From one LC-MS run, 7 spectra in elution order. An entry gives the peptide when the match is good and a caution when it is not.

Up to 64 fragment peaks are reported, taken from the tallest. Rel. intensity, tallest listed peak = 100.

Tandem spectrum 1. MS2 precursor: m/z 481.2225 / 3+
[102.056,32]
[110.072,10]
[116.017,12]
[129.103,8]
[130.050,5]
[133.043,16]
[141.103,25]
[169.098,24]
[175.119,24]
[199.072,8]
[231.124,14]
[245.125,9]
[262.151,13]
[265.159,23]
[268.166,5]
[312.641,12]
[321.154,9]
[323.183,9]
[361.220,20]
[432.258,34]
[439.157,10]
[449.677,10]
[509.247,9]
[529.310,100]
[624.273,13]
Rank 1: [Carbamidomethyl]-KHGEDC[Carbamidomethyl]EPAVSR (55%); KH[Carbamidomethyl]GEDC[Carbamidomethyl]EPAVSR (15%)
Same sequence; the site is what is uncertain.
Labelled peaks (best match): 529.310 is y(5) | 432.258 is y(4) | 102.056 is imm. E | 141.103 is int(PA-CO) | 175.119 is y(1) | 169.098 is int(PA) | 265.159 is y(5)^2 | 361.220 is y(3) | 133.043 is imm. C(cam) | 624.273 is b(5) | 262.151 is y(2) | 312.641 is b(5)^2 | 110.072 is imm. H | 439.157 is int(HGED) | 509.247 is b(4) | 323.183 is b(2) | 245.125 is y(2)-NH3 | 268.166 is int(PAV)

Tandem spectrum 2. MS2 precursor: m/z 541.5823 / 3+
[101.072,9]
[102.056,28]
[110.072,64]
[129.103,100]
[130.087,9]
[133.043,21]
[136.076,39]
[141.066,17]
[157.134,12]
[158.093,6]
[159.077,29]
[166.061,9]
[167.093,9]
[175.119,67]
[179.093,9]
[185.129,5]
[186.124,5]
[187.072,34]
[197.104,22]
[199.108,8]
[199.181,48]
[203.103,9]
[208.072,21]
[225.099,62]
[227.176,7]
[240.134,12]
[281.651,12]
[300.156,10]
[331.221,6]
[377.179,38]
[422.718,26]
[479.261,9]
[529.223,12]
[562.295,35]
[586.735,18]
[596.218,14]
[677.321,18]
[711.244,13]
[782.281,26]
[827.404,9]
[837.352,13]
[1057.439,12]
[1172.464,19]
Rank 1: LISHN[Deamidated]GYC[Carbamidomethyl]DGKSDR (90%)
Chemical formula: C66H103N21O25S
Theoretical neutral mass: 1621.7155 Da
Labelled peaks: 175.119 is y(1) | 110.072 is imm. H | 225.099 is int(SH) | 199.181 is a(2) | 136.076 is imm. Y | 377.179 is y(3) | 562.295 is y(5) | 197.104 is int(SH-CO) | 133.043 is imm. C(cam) | 1172.464 is y(10) | 586.735 is y(10)^2 | 677.321 is y(6) | 837.352 is y(7) | 281.651 is y(5)^2 | 529.223 is y(9)^2 | 1057.439 is y(9) | 227.176 is b(2) | 158.093 is y(1)-NH3 | 186.124 is int(GK)

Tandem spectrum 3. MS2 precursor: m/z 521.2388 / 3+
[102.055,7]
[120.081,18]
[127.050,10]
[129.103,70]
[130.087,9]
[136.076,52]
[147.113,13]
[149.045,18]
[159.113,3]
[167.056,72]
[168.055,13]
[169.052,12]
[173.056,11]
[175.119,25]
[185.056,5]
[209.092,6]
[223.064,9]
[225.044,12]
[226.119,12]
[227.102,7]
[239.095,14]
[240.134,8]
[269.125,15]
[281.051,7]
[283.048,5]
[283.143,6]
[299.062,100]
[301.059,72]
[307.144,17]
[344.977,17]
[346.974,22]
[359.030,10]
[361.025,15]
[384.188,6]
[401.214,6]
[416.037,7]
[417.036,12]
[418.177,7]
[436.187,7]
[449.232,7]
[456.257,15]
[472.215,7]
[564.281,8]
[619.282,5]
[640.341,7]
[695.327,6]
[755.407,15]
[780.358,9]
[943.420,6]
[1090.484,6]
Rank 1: GN[Deamidated]GNKFYSEKEC[Carbamidomethyl]K (98%)
Chemical formula: C66H100N18O24S
Theoretical neutral mass: 1560.6879 Da
Labelled peaks: 129.103 is y(1)-H2O | 136.076 is imm. Y | 120.081 is imm. F | 307.144 is y(2) | 147.113 is y(1) | 173.056 is b(2) | 780.358 is y(6) | 130.087 is y(1)-NH3 | 564.281 is y(4) | 436.187 is y(3) | 418.177 is y(3)-H2O | 102.055 is imm. E | 472.215 is b(5) | 943.420 is y(7) | 695.327 is y(11)^2 | 1090.484 is y(8) | 619.282 is b(6)

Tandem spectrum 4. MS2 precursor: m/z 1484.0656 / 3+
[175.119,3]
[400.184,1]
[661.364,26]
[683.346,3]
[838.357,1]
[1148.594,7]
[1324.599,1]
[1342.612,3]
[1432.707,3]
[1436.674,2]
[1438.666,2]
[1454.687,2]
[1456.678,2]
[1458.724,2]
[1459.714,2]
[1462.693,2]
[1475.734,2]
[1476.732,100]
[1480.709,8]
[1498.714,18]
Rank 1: DLNLTQDAYKPRLYTSPTWSASITAASQAFSQYGYNTYR with an M+1 precursor (50%); MNLLRQQNLFC[Carbamidomethyl]DVSIYINDTEFQGHKVILAAC[Carbamidomethyl]STFM[Oxidation]R with an M+1 precursor (10%)
The fragments do not clearly separate these candidates.
Labelled peaks (best match): 1476.732 is b(27)^2 | 175.119 is y(1)

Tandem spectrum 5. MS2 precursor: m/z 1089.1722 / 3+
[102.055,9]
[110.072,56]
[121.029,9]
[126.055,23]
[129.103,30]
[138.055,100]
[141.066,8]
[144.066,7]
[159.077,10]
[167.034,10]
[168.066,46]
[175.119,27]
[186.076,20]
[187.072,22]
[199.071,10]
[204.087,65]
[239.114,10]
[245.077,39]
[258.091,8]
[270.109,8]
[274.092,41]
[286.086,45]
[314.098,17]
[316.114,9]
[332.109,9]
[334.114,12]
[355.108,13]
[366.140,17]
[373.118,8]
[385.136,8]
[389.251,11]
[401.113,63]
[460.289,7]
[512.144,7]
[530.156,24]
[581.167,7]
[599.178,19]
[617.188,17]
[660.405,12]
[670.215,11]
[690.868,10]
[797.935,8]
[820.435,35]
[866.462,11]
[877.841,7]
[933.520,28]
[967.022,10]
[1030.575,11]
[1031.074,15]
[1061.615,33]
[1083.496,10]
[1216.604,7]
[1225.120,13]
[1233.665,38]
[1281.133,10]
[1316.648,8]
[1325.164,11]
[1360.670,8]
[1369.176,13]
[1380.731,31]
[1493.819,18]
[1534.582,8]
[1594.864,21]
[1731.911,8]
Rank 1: C[Pyro-carbamidomethyl]AADESAENC[Carbamidomethyl]DKSLHTLFGDKLC[Carbamidomethyl]TVATLR (70%)
Labelled peaks: 401.113 is b(4) | 110.072 is imm. H | 286.086 is b(3) | 245.077 is int(DE) | 1233.665 is y(11) | 820.435 is y(7) | 1061.615 is y(9) | 1380.731 is y(12) | 933.520 is y(8) | 175.119 is y(1) | 530.156 is b(5) | 187.072 is int(AD) | 1594.864 is y(14) | 599.178 is b(6)-H2O | 1493.819 is y(13) | 617.188 is b(6) | 314.098 is int(DES-H2O) | 1031.074 is y(18)^2+i | 1225.120 is y(21)^2 | 660.405 is y(6) | 1325.164 is y(23)^2 | 866.462 is y(15)^2 | 670.215 is b(7)-H2O | 1030.575 is y(18)^2 | 389.251 is y(3) | 239.114 is int(HT) | 1281.133 is y(22)-NH3^2 | 159.077 is int(SA) | 690.868 is y(12)^2 | 1083.496 is parent-NH3^3 | 102.055 is imm. E | 332.109 is int(DES) | 316.114 is int(ADE) | 373.118 is a(4) | 797.935 is y(14)^2 | 141.066 is int(SA-H2O) | 258.091 is a(3) | 1731.911 is y(15) | 1316.648 is y(23)-NH3^2 | 1534.582 is b(14) | 1216.604 is y(21)-NH3^2 | 512.144 is b(5)-H2O | 460.289 is y(4) | 877.841 is b(16)-H2O^2

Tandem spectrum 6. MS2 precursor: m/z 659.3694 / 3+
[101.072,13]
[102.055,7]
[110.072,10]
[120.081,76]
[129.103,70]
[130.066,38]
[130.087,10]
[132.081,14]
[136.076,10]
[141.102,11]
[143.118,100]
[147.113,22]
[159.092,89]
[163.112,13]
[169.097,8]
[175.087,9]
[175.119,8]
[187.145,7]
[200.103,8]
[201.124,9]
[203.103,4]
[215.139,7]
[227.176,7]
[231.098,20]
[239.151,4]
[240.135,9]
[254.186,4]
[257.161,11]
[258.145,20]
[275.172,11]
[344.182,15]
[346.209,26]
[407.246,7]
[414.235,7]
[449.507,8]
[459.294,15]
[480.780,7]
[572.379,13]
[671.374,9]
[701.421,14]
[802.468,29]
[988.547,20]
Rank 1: [Carbamidomethyl]-LKDKEVAFWTELLAQK (55%); LK[Carbamidomethyl]DKEVAFWTELLAQK (10%)
Same sequence; the site is what is uncertain.
Labelled peaks (best match): 143.118 is a(1) | 159.092 is imm. W | 120.081 is imm. F | 129.103 is y(1)-H2O | 802.468 is y(7) | 346.209 is y(3) | 147.113 is y(1) | 258.145 is y(2)-NH3 | 988.547 is b(8) | 231.098 is int(TE) | 344.182 is int(TEL) | 459.294 is y(4) | 701.421 is y(6) | 101.072 is imm. Q | 572.379 is y(5) | 141.102 is b(2)-H2O^2 | 257.161 is y(2)-H2O | 275.172 is y(2) | 130.087 is y(1)-NH3 | 671.374 is b(5) | 200.103 is int(AQ) | 102.055 is imm. E | 227.176 is int(LL) | 414.235 is b(3) | 203.103 is int(TE-CO)

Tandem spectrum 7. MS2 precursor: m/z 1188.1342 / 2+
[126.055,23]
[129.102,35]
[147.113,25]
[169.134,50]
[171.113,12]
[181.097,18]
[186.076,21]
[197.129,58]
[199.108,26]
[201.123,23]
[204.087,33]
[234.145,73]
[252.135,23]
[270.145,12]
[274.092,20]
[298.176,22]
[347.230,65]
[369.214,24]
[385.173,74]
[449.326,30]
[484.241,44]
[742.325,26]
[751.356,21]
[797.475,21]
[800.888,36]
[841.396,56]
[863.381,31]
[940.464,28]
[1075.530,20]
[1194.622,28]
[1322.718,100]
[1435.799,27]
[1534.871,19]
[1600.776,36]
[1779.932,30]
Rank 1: VPTADLEDVLPLAEDITTILSK plus a sodium ion in place of a proton (+21.982 Da), site not determined (90%)
Labelled peaks: 1322.718 is y(12) | 385.173 is int(PTAD) | 234.145 is y(2) | 347.230 is y(3) | 197.129 is b(2) | 841.396 is b(8) | 169.134 is a(2) | 484.241 is b(5) | 1600.776 is b(15) | 129.102 is y(1)-H2O | 940.464 is b(9) | 1435.799 is y(13) | 199.108 is int(PT) | 147.113 is y(1) | 369.214 is b(4) | 252.135 is int(PTA-H2O) | 201.123 is int(LS) | 298.176 is b(3) | 1534.871 is y(14) | 181.097 is int(PT-H2O) | 270.145 is int(PTA) | 171.113 is int(PT-CO)

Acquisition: Species sampled: Equus caballus. Recorded for this sample: material: synovial fluid; extract: native (no depletion). Digested with trypsin. The measurements were made on Q Exactive.